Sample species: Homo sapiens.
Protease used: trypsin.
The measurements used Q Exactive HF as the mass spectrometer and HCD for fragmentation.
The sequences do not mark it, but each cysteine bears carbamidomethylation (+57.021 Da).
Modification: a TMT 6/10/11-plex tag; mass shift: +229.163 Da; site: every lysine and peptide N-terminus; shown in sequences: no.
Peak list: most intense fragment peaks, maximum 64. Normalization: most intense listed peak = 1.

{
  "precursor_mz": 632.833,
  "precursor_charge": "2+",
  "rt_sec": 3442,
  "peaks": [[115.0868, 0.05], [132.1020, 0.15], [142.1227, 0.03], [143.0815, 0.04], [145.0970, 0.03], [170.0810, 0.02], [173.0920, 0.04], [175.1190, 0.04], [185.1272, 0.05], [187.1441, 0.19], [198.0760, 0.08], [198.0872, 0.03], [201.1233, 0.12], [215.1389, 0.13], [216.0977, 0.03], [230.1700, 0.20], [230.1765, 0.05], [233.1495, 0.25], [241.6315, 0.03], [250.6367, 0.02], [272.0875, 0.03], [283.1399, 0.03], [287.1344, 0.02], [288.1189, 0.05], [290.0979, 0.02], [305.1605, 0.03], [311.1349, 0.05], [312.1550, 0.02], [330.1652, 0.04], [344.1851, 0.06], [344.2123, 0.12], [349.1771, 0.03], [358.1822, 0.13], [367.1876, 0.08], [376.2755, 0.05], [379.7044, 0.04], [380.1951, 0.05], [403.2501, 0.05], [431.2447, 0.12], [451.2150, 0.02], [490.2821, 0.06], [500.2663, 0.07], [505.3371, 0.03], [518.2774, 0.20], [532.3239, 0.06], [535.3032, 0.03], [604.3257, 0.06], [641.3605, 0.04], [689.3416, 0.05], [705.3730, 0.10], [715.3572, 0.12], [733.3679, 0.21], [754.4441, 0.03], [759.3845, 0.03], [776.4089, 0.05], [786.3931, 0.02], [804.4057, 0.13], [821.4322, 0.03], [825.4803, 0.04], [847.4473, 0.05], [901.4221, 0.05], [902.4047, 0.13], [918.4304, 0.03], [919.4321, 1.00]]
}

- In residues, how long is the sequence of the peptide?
  It has 10 residues.

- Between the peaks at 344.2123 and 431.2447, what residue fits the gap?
  Measured gap 87.0324 versus residue mass 87.0320: a match to serine (S).

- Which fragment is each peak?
  132.10: y(1) +I
233.15: y(2) +T
344.21: b(1) +N
431.24: b(2) +S
518.28: b(3) +S
733.37: b(5) +NT
804.41: b(6) +A
919.43: b(7) +D
215.14: y(2)-H2O
500.27: b(3)-H2O
715.36: b(5)-H2O
786.39: b(6)-H2O
901.42: b(7)-H2O
902.40: b(7)-NH3
403.25: a(2)
490.28: a(3)
705.37: a(5)
776.41: a(6)
145.10: internal TA-CO
173.09: internal TA
198.09: internal NT-H2O
216.10: internal NT
287.13: internal NTA
288.12: internal TAD
312.16: internal DIT-H2O
330.17: internal DIT
230.17: tag ion

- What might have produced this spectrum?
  {"NSSNTADITI": "99%"}

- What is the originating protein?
  Cell cycle control protein 50A (TMEM30A, Q9NV96), residues 352 to 361.

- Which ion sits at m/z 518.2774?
  Peak m/z 518.2774 -> b(3): the first 3 residues (NSS), charge 1+.

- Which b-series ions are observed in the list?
  b1, b2, b3, b5, b6 and b7.

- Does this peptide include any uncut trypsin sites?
  No missed cleavages.